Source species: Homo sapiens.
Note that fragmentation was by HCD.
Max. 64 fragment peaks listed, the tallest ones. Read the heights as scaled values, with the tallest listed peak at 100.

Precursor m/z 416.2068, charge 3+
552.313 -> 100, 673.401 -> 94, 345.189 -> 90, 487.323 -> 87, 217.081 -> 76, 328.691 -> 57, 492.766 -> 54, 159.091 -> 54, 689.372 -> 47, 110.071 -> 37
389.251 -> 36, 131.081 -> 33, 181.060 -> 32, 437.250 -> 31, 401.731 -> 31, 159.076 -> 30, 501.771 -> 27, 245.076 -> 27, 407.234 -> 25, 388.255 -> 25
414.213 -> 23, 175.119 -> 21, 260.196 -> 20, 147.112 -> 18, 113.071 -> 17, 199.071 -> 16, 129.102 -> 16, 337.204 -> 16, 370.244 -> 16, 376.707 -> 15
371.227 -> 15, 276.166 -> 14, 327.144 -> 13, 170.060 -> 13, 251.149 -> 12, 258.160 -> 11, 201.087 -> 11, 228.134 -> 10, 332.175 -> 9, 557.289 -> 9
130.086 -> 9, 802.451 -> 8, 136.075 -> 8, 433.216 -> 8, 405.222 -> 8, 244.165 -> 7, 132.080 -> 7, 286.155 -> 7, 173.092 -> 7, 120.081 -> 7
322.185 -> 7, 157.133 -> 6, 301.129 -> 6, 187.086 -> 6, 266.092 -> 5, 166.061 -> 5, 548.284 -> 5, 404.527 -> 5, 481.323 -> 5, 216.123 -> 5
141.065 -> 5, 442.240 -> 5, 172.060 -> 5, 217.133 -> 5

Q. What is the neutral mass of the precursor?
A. 1245.599 Da, i.e. (m/z − 1.00728) × 3.

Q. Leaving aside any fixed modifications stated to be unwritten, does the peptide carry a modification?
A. No modification to report.

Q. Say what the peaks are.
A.
y4: 552.313
y5^2: 345.189
a2: 217.081
y8-H2O^2: 492.766
y5: 689.372
imm(H): 110.071
y3: 389.251
y7^2: 437.250
y6^2: 401.731
y8^2: 501.771
b2: 245.076
internal-LHY: 414.213
y1: 175.119
y2: 276.166
internal-LH: 251.149
internal-EA: 201.087
y9-H2O^2: 557.289
y6: 802.451
imm(Y): 136.075
internal-EA-CO: 173.092
internal-ALH: 322.185
internal-HY: 301.129

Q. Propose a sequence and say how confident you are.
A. DEEALHYLTR, probability 0.99

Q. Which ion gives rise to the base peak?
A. m/z 552.313, ion y4, the last 4 residues (YLTR), charge 1+.